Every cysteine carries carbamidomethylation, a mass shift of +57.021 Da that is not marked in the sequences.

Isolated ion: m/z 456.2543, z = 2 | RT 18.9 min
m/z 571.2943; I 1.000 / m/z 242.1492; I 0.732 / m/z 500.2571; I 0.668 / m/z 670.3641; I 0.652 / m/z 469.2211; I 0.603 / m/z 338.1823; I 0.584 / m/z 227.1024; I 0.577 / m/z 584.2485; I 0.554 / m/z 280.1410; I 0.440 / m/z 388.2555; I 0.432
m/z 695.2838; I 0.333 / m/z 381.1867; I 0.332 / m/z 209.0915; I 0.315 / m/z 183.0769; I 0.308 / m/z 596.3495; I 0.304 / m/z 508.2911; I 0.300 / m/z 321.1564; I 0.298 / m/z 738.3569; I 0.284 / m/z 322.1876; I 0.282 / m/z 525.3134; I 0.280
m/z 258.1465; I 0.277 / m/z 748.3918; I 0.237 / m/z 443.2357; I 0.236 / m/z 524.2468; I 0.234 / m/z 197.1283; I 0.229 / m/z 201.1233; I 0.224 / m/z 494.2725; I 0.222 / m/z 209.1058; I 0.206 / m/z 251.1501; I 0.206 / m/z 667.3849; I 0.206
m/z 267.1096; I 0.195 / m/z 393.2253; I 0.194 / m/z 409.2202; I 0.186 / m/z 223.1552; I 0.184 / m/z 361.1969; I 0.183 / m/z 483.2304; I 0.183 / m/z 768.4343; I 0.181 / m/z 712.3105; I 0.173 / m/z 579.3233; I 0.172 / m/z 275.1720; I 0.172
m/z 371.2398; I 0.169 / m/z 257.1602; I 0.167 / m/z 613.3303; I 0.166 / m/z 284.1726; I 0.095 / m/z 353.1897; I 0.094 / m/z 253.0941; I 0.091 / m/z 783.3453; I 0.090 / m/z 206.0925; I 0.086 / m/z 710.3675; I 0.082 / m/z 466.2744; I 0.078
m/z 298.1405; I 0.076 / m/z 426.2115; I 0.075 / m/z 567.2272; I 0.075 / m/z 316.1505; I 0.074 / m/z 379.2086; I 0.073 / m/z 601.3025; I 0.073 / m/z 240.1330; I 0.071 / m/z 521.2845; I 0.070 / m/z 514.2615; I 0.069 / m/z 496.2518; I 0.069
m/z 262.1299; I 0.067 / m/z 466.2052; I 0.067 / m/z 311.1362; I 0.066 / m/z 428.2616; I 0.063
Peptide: (ac)-TTAAHLQK (90%)
Mods: acetylation on the N-terminus; Elemental formula: C39H66N12O13; Calculated mass: 910.4872 Da; Organism: Leishmania mexicana
Matched peaks:
* 227.1024 = b2-H2O
* 257.1602 = y2-H2O
* 258.1465 = y2-NH3
* 275.1720 = y2
* 280.1410 = internal-AAH
* 298.1405 = b3-H2O
* 316.1505 = b3
* 322.1876 = internal-AHL
* 379.2086 = internal-HLQ
* 381.1867 = internal-TAAH
* 388.2555 = y3
* 393.2253 = internal-AAHL
* 496.2518 = a5
* 508.2911 = y4-NH3
* 524.2468 = b5
* 525.3134 = y4
* 579.3233 = y5-NH3
* 596.3495 = y5
* 667.3849 = y6
* 768.4343 = y7

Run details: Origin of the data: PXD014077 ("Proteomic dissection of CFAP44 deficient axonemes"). Taxon: Leishmania mexicana MHOM/GT/2001/U1103. Digestion protease: trypsin. The instrument in this experiment was Q Exactive; ions were fragmented by HCD.